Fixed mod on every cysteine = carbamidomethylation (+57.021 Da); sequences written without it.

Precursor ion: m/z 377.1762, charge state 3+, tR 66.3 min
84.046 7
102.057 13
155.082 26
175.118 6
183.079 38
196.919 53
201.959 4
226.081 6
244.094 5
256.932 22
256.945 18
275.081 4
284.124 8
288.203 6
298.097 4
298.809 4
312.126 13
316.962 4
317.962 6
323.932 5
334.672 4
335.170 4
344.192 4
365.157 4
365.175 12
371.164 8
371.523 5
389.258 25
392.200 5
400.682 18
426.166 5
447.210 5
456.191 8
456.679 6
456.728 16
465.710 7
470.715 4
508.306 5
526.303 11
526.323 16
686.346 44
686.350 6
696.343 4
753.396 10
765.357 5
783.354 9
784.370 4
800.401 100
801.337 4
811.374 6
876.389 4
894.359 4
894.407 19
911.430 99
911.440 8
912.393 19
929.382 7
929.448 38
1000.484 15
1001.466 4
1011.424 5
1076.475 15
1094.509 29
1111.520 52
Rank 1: EAENCHTIR, probability 0.99
Mods: only the fixed ones | Formula: C44H72N16O17S | Theoretical neutral mass: 1128.4982 Da | Precursor error: +7.6 ppm | Matched intensity: 55% | Backbone bonds with an ion: 8 of 8 | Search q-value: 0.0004 | Protein match: Integral membrane protein 2 (itm2b.L, Q8AVF1) | Residues: 234-242 | Protein's organism: Xenopus laevis | Residues whose order the peaks leave open: none
Fragment annotation:
84.046 7 Imm-E-18
102.057 13 a1
155.082 26 ?
175.118 6 y1
183.079 38 b2-18
196.919 53 ?
201.959 4 ?
226.081 6 int EN-18
244.094 5 int EN
256.932 22 ?
256.945 18 ?
275.081 4 int NC
284.124 8 ?
288.203 6 y2
298.097 4 int CH
298.809 4 ?
312.126 13 b3-18
316.962 4 ?
317.962 6 ?
323.932 5 ?
334.672 4 y5-18(2+)
335.170 4 y5-17(2+)
344.192 4 ?
365.157 4 ?
365.175 12 ?
371.164 8 precursor-18(3+)
371.523 5 ?
389.258 25 y3
392.200 5 y6-17(2+)
400.682 18 y6(2+)
426.166 5 b4-18
447.210 5 ?
456.191 8 ?
456.679 6 ?
456.728 16 ?
465.710 7 ?
470.715 4 ?
508.306 5 y4-18
526.303 11 y4
526.323 16 ?
686.346 44 y5
686.350 6 ?
696.343 4 ?
753.396 10 ?
765.357 5 ?
783.354 9 y6-17
784.370 4 y6-17 iso1
800.401 100 y6
801.337 4 ?
811.374 6 ?
876.389 4 ?
894.359 4 ?
894.407 19 ?
911.430 99 y7-18
911.440 8 ?
912.393 19 y7-17
929.382 7 ?
929.448 38 y7
1000.484 15 y8
1001.466 4 ?
1011.424 5 ?
1076.475 15 ?
1094.509 29 ?
1111.520 52 ?

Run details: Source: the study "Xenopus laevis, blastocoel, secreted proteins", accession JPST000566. The specimen is from Xenopus laevis. Digestion enzyme: trypsin.